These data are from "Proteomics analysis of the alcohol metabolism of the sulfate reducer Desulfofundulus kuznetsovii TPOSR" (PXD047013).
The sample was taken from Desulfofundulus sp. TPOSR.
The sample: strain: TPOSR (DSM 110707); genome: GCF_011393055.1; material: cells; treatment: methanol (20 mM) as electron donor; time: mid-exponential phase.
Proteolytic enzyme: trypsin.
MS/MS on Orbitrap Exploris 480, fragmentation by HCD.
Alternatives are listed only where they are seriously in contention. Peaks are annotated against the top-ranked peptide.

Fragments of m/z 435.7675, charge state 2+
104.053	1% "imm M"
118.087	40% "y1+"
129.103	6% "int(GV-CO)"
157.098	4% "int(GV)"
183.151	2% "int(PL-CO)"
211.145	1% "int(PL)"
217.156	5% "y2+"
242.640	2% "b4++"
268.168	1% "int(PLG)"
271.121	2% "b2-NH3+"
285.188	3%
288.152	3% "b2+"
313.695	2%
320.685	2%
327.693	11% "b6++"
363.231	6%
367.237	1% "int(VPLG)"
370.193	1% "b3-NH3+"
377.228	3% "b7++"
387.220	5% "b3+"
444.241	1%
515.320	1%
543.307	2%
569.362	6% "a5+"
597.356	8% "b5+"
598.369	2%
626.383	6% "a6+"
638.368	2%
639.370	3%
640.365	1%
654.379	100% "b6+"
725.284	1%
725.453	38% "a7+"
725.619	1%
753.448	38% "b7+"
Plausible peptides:
1. MRVPLGVV (near certain)
PTMs: none; Precursor mass error: +5.5 ppm; Intensity explained: 91%; Backbone bonds with an ion: 6 of 7; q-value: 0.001; From protein: Gamma-glutamyl phosphate reductase (proA, A0A1M6FHS5); Protein positions: 115-122; Neutral mass: 869.520 Da; Order taken from the database: M1-R2